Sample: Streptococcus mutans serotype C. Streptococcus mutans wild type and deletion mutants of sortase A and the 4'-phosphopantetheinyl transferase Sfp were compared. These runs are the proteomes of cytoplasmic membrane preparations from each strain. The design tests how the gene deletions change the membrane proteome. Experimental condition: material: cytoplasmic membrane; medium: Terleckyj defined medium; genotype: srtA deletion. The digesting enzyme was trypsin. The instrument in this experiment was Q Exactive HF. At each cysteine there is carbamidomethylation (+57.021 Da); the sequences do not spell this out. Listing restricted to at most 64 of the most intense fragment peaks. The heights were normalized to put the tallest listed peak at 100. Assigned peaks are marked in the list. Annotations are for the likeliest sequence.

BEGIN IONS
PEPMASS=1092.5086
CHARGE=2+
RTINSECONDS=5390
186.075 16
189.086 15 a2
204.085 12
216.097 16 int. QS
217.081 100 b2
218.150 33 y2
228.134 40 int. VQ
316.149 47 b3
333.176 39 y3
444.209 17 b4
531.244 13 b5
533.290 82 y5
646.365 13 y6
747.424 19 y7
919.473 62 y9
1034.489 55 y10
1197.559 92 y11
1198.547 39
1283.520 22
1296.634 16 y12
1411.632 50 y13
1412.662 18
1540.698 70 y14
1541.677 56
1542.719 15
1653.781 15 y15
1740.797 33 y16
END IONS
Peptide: SEVQSIEDVYDGDTISLDAK, 99%
Elemental formula: C92H146N22O39
Calculated monoisotopic mass: 2183.0118 Da
Mass error: -4.2 ppm
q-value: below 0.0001
Source protein: TcaA 4th domain-containing protein (IGS65_005415, A0AAX1JZY9)
Position in protein: 387-406
Observed mass: 2183.003 Da